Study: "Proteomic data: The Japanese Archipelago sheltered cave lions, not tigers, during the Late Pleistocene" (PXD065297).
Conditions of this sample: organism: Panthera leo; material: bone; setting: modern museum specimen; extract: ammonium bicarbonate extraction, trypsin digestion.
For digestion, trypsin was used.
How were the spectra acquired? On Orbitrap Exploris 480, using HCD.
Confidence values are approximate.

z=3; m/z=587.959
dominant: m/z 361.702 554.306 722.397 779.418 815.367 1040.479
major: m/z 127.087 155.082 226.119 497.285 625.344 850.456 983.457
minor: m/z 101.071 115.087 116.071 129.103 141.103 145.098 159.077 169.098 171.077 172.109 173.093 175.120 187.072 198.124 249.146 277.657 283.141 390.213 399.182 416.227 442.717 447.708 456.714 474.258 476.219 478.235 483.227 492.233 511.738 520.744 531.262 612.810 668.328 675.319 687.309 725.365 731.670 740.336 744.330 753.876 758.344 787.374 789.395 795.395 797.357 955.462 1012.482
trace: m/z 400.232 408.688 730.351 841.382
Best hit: ATGDRGEAGPAGPAGPAGPR, 99%
Formula: C72H116N26O26; Explained intensity: 81%; Bond coverage: 12 of 19; Neutral mass: 1760.855 Da
Annotated peaks: internal PA-CO 141.103 | a(2) 145.098 | b(2)-H2O 155.082 | internal TG 159.077 | internal PA 169.098 | b(2) 173.093 | y(1) 175.120 | internal GE 187.072 | internal AGP 226.119 | y(5)²⁺ 249.146 | y(6)²⁺ 277.657 | internal GPAG 283.141 | y(8)²⁺ 361.702 | y(9)²⁺ 390.213 | b(9)-H2O²⁺ 399.182 | y(4) 400.232 | b(10)-H2O²⁺ 447.708 | b(10)²⁺ 456.714 | y(11)²⁺ 474.258 | b(11)²⁺ 492.233 | y(5) 497.285 | b(12)-H2O²⁺ 511.738 | b(12)²⁺ 520.744 | y(6) 554.306 | y(7) 625.344 | b(7) 687.309 | y(8) 722.397 | a(8) 730.351 | b(8)-H2O 740.336 | b(8) 758.344 | y(9) 779.418 | a(9) 787.374 | y(18)²⁺ 795.395 | b(9)-H2O 797.357 | b(9) 815.367 | y(10) 850.456 | a(11) 955.462 | b(11) 983.457 | a(12) 1012.482 | b(12) 1040.479